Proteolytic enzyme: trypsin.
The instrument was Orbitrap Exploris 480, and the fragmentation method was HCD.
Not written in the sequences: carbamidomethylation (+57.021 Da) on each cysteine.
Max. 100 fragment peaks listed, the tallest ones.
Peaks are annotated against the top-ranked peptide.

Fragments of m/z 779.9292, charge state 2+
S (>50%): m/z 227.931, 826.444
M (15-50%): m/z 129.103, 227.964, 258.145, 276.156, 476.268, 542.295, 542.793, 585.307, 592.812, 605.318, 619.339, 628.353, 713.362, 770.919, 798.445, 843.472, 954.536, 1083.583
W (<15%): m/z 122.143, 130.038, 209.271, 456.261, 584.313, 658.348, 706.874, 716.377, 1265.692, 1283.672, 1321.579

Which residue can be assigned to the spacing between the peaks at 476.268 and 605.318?
The observed gap, 129.050, agrees with the residue mass of glutamate (E), 129.043.

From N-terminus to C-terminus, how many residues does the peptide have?
13 residues long.

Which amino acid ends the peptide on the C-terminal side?
Lysine, symbol K.

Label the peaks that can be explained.
* 276.156 = y2 +EK
* 476.268 = y4 +TV
* 605.318 = y5 +E
* 456.261 = b4
* 585.307 = b5 +E
* 713.362 = b6 +Q
* 826.444 = b7 +L
* 954.536 = b8 +K
* 1083.583 = b9 +E
* 542.295 = b9++
* 592.812 = b10++ +T
* 1283.672 = b11 +V
* 706.874 = b12++ +E
* 129.103 = y1-H2O
* 258.145 = y2-H2O
* 716.377 = y6-NH3
* 584.313 = b10-NH3++
* 1265.692 = b11-H2O
* 798.445 = a7
* 770.919 = p-H2O++
* 542.793 = b9++ isotope

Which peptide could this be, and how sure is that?
1. GRLEEQLKETVEK	confident

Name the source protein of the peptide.
GrpE protein homolog (Grpel1, G5B2Z9, Heterocephalus glaber), residues 78 to 90.

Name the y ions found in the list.
y2, y4 and y5.

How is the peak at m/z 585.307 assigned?
The peak at m/z 585.307 is assigned to b5, which represents the first 5 residues (GRLEE), charge 1+.